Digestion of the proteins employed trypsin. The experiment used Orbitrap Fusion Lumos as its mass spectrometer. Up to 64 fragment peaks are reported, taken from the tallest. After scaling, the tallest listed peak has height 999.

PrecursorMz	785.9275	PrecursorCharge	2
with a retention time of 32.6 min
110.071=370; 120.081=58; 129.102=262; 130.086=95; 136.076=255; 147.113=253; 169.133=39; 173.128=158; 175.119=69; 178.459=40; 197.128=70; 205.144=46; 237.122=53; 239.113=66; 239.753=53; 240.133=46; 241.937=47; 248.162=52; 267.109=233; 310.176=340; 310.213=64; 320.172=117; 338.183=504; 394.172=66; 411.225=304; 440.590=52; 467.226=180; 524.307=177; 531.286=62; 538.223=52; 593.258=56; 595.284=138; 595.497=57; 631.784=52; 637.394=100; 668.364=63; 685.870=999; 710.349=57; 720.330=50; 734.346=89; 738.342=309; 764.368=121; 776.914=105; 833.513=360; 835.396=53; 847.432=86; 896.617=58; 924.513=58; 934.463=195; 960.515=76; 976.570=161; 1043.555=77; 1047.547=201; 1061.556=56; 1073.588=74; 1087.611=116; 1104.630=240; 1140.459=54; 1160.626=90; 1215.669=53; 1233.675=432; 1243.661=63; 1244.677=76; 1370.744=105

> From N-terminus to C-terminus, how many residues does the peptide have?
13 residues in total.

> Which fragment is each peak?
147.113 -> y1 +K | 310.176 -> y2 +Y | 411.225 -> y3 +T | 524.307 -> y4 +L | 637.394 -> y5 +L | 833.513 -> y7 +PV | 976.570 -> y8 +E[+14.0157] | 1104.630 -> y9 +Q | 1233.675 -> y10 +E | 1370.744 -> y11 +H | 685.870 -> y11^2+ | 338.183 -> b3 +TVH | 467.226 -> b4 +E | 595.284 -> b5 +Q | 738.342 -> b6 +E[+14.0157] | 835.396 -> b7 +P | 934.463 -> b8 +V | 1047.547 -> b9 +L | 1160.626 -> b10 +L | 129.102 -> y1-H2O | 130.086 -> y1-NH3 | 1087.611 -> y9-NH3 | 1215.669 -> y10-H2O | 320.172 -> b3-H2O | 720.330 -> b6-H2O | 1243.661 -> b11-H2O | 173.128 -> a2 | 710.349 -> a6 | 169.133 -> int. PV-CO | 197.128 -> int. PV | 239.113 -> int. HE-CO | 267.109 -> int. HE | 310.213 -> int. PVL | 538.223 -> int. HEQE[+14.0157] | 110.071 -> immonium H | 136.076 -> immonium Y

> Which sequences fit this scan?
- TVHEQE[+14.0157]PVLLTYK (confidence 0.90)

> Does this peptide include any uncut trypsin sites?
Zero.

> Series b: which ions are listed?
b3, b4, b5, b6, b7, b8, b9 and b10.

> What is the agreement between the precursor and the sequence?
The theoretical m/z is 785.9274, which gives an error of +0.1 ppm.

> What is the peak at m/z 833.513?
The signal at m/z 833.513 corresponds to y7, namely the last 7 residues (PVLLTYK), charge 1+.